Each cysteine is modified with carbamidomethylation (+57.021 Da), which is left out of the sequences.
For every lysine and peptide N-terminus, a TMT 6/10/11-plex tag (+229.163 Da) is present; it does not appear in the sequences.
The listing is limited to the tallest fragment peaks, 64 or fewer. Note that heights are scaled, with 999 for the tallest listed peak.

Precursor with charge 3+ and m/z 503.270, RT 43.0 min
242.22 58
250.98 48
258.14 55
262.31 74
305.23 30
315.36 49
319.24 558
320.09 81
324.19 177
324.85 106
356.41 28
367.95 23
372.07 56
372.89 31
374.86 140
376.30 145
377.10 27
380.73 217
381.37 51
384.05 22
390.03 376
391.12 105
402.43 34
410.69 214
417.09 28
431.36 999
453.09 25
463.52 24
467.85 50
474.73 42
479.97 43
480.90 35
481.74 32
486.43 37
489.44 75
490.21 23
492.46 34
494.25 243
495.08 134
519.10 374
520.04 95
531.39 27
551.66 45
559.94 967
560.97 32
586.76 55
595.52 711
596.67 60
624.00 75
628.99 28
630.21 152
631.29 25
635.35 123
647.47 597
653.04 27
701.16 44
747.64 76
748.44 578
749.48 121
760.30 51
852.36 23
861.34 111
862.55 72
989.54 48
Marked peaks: 262.31 (y2), 319.24 (y3), 390.03 (y4), 519.10 (y5), 647.47 (y6), 324.19 (y6(2+)), 760.30 (y7), 380.73 (y7(2+)), 635.35 (b3), 748.44 (b4), 374.86 (b4(2+)), 861.34 (b5), 431.36 (b5(2+)), 989.54 (b6), 559.94 (b7(2+)), 595.52 (b8(2+)), 630.21 (y6-NH3), 391.12 (y4 M+1), 520.04 (y5 M+1), 631.29 (y6-NH3 M+1), 749.48 (b4 M+1)
Possible sequences:
- FEEILQEAGSR (very strong, 99%)
Modified residues: only the fixed ones | Elemental formula: C63[13C]4H107N16[15N]O22 | Monoisotopic mass: 1506.7881 Da | Explained intensity: 73% | Protein match: Anion exchange protein 2 (SLC4A2, P04920) | Organism: Homo sapiens

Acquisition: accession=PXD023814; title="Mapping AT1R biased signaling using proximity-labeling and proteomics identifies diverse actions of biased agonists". The sample under study is from Homo sapiens. Sample details: material: cells (streptavidin-enriched proximity-labeled proteins); genotype: doxycycline-inducible AT1R-APEX overexpression; extract: biotin-streptavidin enrichment; method: TMT multiplexed labeling, Orbitrap. Digestion was done with trypsin. Fragmentation type: CID. Fragment masses are of low resolution, good to about 0.5 m/z.